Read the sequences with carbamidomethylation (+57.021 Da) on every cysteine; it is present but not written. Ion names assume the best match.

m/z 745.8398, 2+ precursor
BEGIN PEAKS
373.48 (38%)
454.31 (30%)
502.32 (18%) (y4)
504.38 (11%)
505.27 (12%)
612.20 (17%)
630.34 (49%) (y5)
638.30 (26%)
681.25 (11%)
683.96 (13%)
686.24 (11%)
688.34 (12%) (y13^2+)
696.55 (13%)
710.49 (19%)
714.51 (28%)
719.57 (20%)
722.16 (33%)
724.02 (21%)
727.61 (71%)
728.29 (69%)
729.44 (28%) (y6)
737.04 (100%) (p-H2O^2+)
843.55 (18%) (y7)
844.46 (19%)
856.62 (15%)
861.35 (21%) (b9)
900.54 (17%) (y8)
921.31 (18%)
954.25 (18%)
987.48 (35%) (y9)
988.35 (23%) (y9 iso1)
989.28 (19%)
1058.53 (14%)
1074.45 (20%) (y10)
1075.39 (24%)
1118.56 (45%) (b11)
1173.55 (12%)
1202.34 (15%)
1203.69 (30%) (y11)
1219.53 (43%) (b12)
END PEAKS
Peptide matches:
#1 DTAESSGNVQETPR [99%]
Precursor mass error: +0.4 ppm
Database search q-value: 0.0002
Protein: SHSP domain-containing protein (KP509_05G086800, A0A8T2UVY2)
Measured neutral mass: 1489.665 Da
Order not fixed by the main ion series: T2-A3, P13-R14

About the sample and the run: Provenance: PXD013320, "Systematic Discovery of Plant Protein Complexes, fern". The sample was taken from Ceratopteris richardii. Experimental condition: run type: fraction series; material: frond extract; extract: native extract, size exclusion chromatography. The enzyme used for digestion was trypsin. Spectrometer: Orbitrap Fusion. The fragment scans are low resolution (about ±0.5 m/z).